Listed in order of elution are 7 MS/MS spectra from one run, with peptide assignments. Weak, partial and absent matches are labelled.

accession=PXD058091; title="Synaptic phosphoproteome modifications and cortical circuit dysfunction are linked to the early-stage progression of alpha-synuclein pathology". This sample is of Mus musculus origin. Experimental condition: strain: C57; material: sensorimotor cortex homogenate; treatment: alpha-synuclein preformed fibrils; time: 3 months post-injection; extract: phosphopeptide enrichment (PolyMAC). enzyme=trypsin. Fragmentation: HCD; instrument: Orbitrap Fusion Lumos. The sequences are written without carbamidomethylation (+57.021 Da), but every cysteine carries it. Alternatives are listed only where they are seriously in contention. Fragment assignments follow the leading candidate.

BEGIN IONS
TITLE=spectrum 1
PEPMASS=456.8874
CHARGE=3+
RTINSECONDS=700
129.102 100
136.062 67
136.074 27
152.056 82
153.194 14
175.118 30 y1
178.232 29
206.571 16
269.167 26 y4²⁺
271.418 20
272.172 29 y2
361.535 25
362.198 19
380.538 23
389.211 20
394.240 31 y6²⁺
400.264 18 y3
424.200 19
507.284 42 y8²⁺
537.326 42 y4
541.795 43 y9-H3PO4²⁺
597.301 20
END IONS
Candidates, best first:
  STS[+79.9663]PEHLHKPR - firm
Mods: phosphorylation on S3 | Bonds covered: 6 of 10 | Observed mass: 1367.640 Da

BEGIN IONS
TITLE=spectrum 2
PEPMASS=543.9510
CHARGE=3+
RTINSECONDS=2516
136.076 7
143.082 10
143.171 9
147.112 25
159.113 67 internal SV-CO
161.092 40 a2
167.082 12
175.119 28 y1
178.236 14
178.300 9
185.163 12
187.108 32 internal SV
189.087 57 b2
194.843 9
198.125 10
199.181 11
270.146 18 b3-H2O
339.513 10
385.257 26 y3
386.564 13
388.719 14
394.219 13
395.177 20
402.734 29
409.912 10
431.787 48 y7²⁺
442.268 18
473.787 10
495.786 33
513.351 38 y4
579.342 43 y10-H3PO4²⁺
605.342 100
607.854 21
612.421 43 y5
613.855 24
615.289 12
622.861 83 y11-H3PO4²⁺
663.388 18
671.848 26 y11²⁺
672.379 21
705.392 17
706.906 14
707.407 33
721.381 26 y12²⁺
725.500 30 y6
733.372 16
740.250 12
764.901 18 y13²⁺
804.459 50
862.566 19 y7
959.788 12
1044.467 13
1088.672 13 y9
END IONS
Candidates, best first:
  TSVSS[+79.9663]PEHLVKPLR - firm
Mods: phosphorylation on S5 | Bonds covered: 10 of 13 | Observed mass: 1628.831 Da

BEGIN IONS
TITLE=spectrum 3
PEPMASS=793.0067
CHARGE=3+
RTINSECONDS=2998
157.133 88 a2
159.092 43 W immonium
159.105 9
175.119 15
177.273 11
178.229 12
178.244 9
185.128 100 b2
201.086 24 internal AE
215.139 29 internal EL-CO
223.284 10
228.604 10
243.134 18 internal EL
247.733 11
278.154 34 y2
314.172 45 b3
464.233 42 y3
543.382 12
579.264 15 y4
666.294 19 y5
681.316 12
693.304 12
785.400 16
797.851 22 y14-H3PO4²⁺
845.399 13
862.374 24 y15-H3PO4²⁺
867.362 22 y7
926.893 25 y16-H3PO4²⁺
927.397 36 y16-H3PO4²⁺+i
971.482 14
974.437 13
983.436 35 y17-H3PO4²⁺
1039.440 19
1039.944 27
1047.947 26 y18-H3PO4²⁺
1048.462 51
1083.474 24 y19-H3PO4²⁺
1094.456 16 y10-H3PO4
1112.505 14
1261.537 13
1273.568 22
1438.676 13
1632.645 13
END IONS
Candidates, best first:
  IAELEEERSQGS[+79.9663]TSNSDWMK - tentative
  IAELEEERSQGST[+79.9663]SNSDWMK - speculative
  IAELEEERS[+79.9663]QGSTSNSDWMK - speculative
Observed mass: 2375.998 Da

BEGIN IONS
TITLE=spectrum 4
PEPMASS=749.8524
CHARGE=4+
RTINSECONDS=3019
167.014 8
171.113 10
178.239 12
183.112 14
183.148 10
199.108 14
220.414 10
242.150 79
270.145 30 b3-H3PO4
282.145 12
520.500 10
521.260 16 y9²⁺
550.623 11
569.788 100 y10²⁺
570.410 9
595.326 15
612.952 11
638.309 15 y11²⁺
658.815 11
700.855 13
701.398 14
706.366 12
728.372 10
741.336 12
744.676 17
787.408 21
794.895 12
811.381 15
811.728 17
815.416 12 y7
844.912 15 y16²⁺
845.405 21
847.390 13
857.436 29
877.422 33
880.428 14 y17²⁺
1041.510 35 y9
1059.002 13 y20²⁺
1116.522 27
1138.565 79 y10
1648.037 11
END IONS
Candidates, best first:
  S[+79.9663]SLPTTVNGYHASGTPAHPPETAHMSLR - tentative
  SS[+79.9663]LPTTVNGYHASGTPAHPPETAHMSLR - speculative
  SSLPTT[+79.9663]VNGYHASGTPAHPPETAHMSLR - speculative
  SSLPT[+79.9663]TVNGYHASGTPAHPPETAHMSLR - speculative
Observed mass: 2995.380 Da

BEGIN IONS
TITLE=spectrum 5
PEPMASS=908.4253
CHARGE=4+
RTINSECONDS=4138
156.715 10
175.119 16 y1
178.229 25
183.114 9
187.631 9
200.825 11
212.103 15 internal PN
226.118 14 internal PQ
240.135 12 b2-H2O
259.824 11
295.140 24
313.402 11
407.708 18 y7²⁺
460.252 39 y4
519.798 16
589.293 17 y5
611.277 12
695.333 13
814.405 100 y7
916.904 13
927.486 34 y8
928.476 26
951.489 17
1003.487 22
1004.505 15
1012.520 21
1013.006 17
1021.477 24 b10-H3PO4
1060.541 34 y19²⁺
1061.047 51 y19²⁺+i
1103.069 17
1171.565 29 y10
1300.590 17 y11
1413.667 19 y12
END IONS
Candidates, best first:
  EKS[+79.9663]PPDQSAVPNT[+79.9663]PPSTPVKLEEDLPQEPTSR - tentative
  EKSPPDQS[+79.9663]AVPNT[+79.9663]PPSTPVKLEEDLPQEPTSR - speculative
  EKS[+79.9663]PPDQSAVPNTPPST[+79.9663]PVKLEEDLPQEPTSR - speculative
  EKS[+79.9663]PPDQS[+79.9663]AVPNTPPSTPVKLEEDLPQEPTSR - speculative
Observed mass: 3629.672 Da

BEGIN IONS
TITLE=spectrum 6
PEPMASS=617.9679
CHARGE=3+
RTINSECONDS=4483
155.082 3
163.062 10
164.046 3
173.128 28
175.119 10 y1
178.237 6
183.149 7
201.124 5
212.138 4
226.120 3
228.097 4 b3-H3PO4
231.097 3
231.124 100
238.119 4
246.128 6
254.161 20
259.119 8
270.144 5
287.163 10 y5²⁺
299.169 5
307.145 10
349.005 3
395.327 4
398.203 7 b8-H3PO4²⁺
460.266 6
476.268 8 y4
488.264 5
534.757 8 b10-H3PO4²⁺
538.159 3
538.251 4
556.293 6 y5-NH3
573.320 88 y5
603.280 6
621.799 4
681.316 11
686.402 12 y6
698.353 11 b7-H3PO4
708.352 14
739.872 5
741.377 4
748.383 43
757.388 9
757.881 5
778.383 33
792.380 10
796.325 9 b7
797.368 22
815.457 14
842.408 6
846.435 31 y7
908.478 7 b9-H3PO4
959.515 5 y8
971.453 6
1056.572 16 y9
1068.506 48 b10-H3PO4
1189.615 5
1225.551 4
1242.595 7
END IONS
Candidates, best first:
  S[+79.9663]ASVNKEPICLPGIMR - fair
  SAS[+79.9663]VNKEPICLPGIMR - speculative
Observed mass: 1850.882 Da

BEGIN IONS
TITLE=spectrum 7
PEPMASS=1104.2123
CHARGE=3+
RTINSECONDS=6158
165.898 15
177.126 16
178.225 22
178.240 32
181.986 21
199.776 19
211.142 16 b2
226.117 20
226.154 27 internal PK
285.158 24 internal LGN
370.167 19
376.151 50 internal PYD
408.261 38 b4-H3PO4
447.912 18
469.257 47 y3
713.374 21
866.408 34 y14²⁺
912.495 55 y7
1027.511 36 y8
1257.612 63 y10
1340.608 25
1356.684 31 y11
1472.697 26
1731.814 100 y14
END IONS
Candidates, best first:
  LPKS[+79.9663]PPYTAFLGNLPYDVTEDSIKDFFR - fair
  LPKSPPYT[+79.9663]AFLGNLPYDVTEDSIKDFFR - speculative
Observed mass: 3309.615 Da